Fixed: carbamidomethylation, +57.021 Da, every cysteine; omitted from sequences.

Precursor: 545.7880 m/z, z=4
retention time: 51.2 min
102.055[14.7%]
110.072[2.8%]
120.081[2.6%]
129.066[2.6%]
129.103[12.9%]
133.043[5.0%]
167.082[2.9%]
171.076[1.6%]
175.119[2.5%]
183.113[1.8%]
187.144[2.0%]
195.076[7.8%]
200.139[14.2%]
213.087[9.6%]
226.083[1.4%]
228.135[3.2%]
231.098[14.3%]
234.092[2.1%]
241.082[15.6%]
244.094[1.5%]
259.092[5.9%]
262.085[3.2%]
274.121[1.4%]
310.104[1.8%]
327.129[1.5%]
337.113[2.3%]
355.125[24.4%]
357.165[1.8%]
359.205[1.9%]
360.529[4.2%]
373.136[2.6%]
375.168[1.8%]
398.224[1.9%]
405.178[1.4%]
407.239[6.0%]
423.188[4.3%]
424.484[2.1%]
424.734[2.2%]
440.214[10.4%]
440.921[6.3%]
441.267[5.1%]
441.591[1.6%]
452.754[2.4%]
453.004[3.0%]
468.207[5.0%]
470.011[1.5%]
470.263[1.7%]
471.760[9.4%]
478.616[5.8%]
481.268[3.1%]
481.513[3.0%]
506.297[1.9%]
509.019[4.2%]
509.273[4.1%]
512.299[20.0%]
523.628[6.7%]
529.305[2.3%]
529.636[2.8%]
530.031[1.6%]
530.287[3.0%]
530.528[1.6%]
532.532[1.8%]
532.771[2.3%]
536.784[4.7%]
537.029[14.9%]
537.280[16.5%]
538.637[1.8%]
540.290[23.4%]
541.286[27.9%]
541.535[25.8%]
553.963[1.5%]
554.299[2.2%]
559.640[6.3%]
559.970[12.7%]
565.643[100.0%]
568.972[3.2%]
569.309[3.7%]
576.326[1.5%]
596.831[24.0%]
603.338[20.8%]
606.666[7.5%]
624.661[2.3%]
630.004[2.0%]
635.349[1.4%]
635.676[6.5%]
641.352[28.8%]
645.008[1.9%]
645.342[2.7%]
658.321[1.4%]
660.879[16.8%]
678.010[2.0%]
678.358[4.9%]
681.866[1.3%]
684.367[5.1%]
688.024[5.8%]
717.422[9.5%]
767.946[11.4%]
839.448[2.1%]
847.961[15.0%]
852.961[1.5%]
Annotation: 175.119 = y1+ | 359.205 = y3+ | 407.239 = y7++ | 471.760 = y8++ | 540.290 = y9++ | 360.529 = y9+++ | 596.831 = y10++ | 398.224 = y10+++ | 660.879 = y11++ | 440.921 = y11+++ | 717.422 = y12++ | 478.616 = y12+++ | 767.946 = y13++ | 512.299 = y13+++ | 847.961 = y14++ | 565.643 = y14+++ | 603.338 = y15+++ | 452.754 = y15++++ | 641.352 = y16+++ | 481.268 = y16++++ | 684.367 = y17+++ | 259.092 = b2+ | 373.136 = b3+ | 839.448 = y14-NH3++ | 241.082 = b2-H2O+ | 355.125 = b3-H2O+ | 468.207 = b4-H2O+ | 102.055 = a1+ | 231.098 = a2+ | 541.286 = precursor-H2O++++ | 541.535 = precursor-NH3++++ | 200.139 = NI-CO internal | 226.083 = EN-H2O internal | 228.135 = NI internal | 234.092 = CT-CO internal | 244.094 = EN internal | 262.085 = CT internal | 274.121 = IC internal | 375.168 = ICT internal | 110.072 = Imm-H | 133.043 = Imm-C(cam) | 453.004 = y15++++ 13C
Peptide matches:
1) EENICTLKLHENIARPSR	99%
Modifications: only the fixed ones | Theoretical neutral mass: 2179.1168 Da | Error: +2.8 ppm | Matched intensity: 69% | Backbone bonds with an ion: 13 of 17 | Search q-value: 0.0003 | Precursor neutral mass: 2179.123 Da | Termini: one end was not made by the enzyme

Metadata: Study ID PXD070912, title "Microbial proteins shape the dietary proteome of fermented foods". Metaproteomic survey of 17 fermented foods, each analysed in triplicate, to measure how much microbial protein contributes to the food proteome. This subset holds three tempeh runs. The sample: material: tempeh; extract: SDS lysate, S-Trap tryptic peptides. Proteins were digested with trypsin. Instrument and fragmentation method: Orbitrap Exploris 480, HCD.